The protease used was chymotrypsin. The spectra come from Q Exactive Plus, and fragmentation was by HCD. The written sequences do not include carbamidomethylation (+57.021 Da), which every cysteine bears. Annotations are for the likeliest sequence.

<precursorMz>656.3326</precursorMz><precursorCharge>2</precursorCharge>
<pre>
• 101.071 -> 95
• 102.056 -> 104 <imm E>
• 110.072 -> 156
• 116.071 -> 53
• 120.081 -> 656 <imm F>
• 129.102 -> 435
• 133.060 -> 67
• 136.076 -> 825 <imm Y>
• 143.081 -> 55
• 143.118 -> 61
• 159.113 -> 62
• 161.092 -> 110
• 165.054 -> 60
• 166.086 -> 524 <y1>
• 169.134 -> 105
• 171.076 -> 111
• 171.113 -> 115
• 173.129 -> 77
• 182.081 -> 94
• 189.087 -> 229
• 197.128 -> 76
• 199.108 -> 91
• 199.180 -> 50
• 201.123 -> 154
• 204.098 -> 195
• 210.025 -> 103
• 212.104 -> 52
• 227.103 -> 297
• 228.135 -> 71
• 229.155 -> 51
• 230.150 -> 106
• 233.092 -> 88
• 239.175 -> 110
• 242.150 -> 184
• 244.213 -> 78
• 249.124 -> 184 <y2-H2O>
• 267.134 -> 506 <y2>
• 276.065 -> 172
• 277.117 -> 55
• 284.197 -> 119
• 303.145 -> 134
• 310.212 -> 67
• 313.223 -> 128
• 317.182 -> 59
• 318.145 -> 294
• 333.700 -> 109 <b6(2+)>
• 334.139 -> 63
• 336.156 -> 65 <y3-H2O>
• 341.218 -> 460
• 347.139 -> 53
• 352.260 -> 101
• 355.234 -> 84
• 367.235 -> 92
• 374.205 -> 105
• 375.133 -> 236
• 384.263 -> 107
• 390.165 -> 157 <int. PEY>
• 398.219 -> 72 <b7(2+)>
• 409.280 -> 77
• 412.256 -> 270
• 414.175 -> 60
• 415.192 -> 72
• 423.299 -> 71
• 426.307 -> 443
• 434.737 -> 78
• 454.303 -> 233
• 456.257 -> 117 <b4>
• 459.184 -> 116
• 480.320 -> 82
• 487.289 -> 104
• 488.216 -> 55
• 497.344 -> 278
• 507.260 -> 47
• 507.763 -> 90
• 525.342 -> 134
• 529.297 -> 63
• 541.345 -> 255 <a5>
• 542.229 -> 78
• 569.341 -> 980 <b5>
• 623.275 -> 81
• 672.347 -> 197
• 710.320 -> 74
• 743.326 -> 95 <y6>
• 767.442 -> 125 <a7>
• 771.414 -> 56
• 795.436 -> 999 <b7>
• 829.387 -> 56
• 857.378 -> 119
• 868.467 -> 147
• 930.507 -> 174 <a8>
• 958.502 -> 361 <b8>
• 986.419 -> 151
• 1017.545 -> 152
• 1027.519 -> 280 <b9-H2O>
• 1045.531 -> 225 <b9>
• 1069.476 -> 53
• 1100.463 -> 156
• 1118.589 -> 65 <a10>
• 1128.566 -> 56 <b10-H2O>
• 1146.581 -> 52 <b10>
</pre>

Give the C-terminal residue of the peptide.
It is phenylalanine (F).

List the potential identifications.
LRDALPEYSTF
Conf.: 99%

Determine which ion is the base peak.
m/z 795.436 is due to b7, that is, the first 7 residues (LRDALPE), charge 1+.